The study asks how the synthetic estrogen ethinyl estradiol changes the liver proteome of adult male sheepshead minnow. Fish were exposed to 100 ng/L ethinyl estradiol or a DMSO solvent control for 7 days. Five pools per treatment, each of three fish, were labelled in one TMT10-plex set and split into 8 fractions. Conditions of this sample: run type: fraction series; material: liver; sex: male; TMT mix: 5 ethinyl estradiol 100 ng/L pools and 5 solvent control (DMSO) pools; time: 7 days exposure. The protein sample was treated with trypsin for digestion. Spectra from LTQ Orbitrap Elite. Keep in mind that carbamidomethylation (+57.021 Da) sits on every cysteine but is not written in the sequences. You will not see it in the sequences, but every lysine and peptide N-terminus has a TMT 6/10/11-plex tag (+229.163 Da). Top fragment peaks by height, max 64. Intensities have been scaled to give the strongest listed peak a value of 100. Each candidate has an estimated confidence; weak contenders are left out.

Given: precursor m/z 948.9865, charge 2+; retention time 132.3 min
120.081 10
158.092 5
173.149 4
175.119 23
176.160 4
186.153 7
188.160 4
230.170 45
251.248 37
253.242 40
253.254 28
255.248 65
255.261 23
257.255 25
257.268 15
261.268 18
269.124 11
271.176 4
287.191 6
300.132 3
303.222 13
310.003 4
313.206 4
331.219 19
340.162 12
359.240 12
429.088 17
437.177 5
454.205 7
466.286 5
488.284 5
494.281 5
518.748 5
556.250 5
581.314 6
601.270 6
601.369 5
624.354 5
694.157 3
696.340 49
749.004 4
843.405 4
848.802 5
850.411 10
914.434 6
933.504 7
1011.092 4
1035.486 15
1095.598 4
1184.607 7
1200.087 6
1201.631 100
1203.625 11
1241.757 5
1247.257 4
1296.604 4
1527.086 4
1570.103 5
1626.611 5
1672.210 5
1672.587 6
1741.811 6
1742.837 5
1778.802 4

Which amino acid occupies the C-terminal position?
Arginine (R)

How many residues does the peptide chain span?
A total of 15 residues.

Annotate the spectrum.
{"175.119": "y(1)", "359.240": "y(3)", "488.284": "y(4)", "601.369": "y(5)", "1201.631": "y(11)", "331.219": "b(1)", "494.281": "b(2)", "581.314": "b(3)", "696.340": "b(4)", "850.411": "b(6)", "1035.486": "b(8)", "1296.604": "b(10)", "158.092": "y(1)-NH3", "271.176": "y(2)-NH3", "1184.607": "y(11)-NH3", "303.222": "a(1)", "466.286": "a(2)", "269.124": "int PGN", "300.132": "int NAN", "340.162": "int PGNA", "454.205": "int PGNAN", "601.270": "int PGNANF", "120.081": "imm(F)", "230.170": "whole tag"}

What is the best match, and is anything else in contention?
TYSDPGNANFLEAIR [0.99]

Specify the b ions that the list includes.
b1, b2, b3, b4, b6, b8 and b10.

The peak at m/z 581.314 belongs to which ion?
The peak at m/z 581.314 comes from b(3), that is, the first 3 residues (TYS), charge 1+.